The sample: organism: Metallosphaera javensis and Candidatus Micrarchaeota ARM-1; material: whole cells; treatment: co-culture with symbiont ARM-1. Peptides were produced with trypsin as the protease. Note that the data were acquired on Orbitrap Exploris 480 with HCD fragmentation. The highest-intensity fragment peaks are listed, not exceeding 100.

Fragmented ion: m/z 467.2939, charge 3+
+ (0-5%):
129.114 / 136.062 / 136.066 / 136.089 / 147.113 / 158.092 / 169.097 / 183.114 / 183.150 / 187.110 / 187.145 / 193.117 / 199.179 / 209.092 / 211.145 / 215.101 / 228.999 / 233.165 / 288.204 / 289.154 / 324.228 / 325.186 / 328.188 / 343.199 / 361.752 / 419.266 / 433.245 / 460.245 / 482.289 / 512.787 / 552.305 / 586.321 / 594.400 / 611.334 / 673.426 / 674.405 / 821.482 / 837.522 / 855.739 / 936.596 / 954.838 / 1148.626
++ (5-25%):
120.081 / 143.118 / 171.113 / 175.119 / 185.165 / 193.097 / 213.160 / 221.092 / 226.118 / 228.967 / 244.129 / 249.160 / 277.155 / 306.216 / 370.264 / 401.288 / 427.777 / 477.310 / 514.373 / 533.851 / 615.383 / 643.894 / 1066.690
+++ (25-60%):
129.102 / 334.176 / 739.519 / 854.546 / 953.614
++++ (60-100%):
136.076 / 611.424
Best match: LGYIVDKPLLLR
Confidence in the match: 99%
Alternatives: none found
Mods: none; Chemical formula: C67H114N16O16; Explained intensity: 85%; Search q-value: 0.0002; Stretches of unproven order: none
Identified fragments: 175.119 = y1; 288.204 = y2; 401.288 = y3; 514.373 = y4; 611.424 = y5; 306.216 = y5^2; 739.519 = y6; 370.264 = y6^2; 854.546 = y7; 427.777 = y7^2; 953.614 = y8; 477.310 = y8^2; 1066.690 = y9; 533.851 = y9^2; 615.383 = y10^2; 643.894 = y11^2; 171.113 = b2; 334.176 = b3; 158.092 = y1-17; 136.089 = y2-17^2; 594.400 = y5-17; 361.752 = y6-17^2; 837.522 = y7-17; 419.266 = y7-17^2; 936.596 = y8-17; 143.118 = a2; 183.150 = int PL-28; 185.165 = int IV-28; 187.110 = int VD-28; 193.097 = int GY-28; 211.145 = int PL; 213.160 = int IV; 215.101 = int VD; 221.092 = int GY; 244.129 = int DK; 249.160 = int YI-28; 277.155 = int YI; 324.228 = int PLL; 328.188 = int IVD; 343.199 = int VDK; 433.245 = int GYIV; 129.114 = immonium R; 136.076 = immonium Y